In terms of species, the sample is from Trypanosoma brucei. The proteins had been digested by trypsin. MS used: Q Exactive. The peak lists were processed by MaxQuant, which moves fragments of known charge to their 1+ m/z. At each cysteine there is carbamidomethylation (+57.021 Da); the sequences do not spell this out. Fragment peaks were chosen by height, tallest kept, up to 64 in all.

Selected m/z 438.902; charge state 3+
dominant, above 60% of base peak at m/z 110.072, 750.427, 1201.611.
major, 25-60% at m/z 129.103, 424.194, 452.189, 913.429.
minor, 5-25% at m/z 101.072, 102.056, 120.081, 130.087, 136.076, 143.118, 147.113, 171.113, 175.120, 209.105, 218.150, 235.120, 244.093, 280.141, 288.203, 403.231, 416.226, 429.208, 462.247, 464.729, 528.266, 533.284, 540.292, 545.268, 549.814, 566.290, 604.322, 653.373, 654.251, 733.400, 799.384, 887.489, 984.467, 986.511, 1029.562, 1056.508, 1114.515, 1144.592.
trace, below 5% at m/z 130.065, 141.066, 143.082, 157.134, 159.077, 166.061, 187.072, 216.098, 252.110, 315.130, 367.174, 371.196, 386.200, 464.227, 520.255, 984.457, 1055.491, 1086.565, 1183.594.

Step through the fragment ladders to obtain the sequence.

The precursor is at m/z 438.902, its charge is 3+, and its neutral mass is 1313.684 Da.

y series, C-terminal end first, starting from the mass of water plus a proton (19.018):
y1 147.113: +128.095 = K
y2 218.150: +71.037 = A
y4 403.231: +185.081 = a gap that may be A + N, or G + Q (this step gives no order)
y5 540.292: +137.061 = H
y6 653.373: +113.081 = L/I
y7 750.427: +97.054 = P
y8 887.489: +137.062 = H
y10 1029.562: +142.073 = a gap consistent with A + A
y11 1144.592: +115.030 = D
y12 1201.611: +57.019 = G
From the last y ion to the intact peptide (MH+): 113.08 = L/I

Putting the steps together: LGD[142.073 Da]HPLH[185.081 Da]AK. This is not a full sequence. L is written for L/I.

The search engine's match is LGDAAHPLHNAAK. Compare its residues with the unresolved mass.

The gap of 142.073 is AA, calculated 142.074.
The gap of 185.081 is NA, calculated 185.080.
Its calculated mass is 1313.684 Da, and the precursor gives 1313.684.

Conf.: 0.99
Peak annotations: 110.072 (H immonium); 129.103 (y1-18); 130.087 (y1-17); 143.082 (int AA); 143.118 (a2); 147.113 (y1); 159.077 (int DA-28); 171.113 (b2); 187.072 (int DA); 209.105 (int AH); 218.150 (y2); 235.120 (int HP); 244.093 (int GDA); 252.110 (int HN); 280.141 (int AAH); 315.130 (int GDAA); 386.200 (y4-17); 403.231 (y4); 462.247 (int PLHN); 533.284 (int PLHNA); 540.292 (y5); 604.322 (int PLHNAA); 653.373 (y6); 733.400 (y7-17); 750.427 (y7); 887.489 (y8); 1029.562 (y10); 1144.592 (y11); 1183.594 (y12-18); 1201.611 (y12)